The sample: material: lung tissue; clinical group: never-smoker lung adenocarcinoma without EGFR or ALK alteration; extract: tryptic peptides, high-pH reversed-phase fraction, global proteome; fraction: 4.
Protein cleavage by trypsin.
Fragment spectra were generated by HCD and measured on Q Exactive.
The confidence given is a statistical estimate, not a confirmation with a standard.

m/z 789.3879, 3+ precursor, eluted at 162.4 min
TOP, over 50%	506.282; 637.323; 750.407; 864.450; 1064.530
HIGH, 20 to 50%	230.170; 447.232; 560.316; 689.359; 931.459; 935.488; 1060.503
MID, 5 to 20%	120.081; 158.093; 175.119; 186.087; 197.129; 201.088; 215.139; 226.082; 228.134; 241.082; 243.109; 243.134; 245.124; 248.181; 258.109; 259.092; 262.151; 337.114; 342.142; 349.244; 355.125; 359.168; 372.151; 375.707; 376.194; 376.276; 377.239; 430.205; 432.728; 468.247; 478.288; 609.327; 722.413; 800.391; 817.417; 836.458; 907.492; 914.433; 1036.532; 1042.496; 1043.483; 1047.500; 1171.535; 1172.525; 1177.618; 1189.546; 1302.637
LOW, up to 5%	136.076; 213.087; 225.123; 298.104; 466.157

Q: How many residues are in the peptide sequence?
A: 18 amino acid residues.

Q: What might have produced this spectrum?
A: (tmt)-FEMLNAELEENQELANSR (confidence 99%)

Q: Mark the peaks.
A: {"120.081": "immonium F", "158.093": "y1-NH3", "175.119": "y1", "186.087": "NA internal", "201.088": "AE internal", "215.139": "EL-CO internal", "225.123": "EL-H2O internal", "228.134": "LN internal", "230.170": "intact tag", "241.082": "EE-H2O internal", "243.109": "NQ internal", "243.134": "EL internal", "245.124": "y2-NH3", "258.109": "QE internal", "259.092": "EE internal", "262.151": "y2", "349.244": "a1", "359.168": "y3-NH3", "372.151": "ENQ internal", "376.194": "y3", "377.239": "b1", "430.205": "y4-NH3", "447.232": "y4", "478.288": "a2", "506.282": "b2", "560.316": "y5", "609.327": "a3", "637.323": "b3", "689.359": "y6", "722.413": "a4", "750.407": "b4", "800.391": "y7-NH3", "817.417": "y7", "836.458": "a5", "864.450": "b5", "907.492": "a6", "914.433": "y8-NH3", "931.459": "y8", "935.488": "b6", "1036.532": "a7", "1042.496": "y9-H2O", "1043.483": "y9-NH3", "1047.500": "b7-NH3", "1060.503": "y9", "1064.530": "b7", "1171.535": "y10-H2O", "1172.525": "y10-NH3", "1177.618": "b8", "1189.546": "y10", "1302.637": "y11"}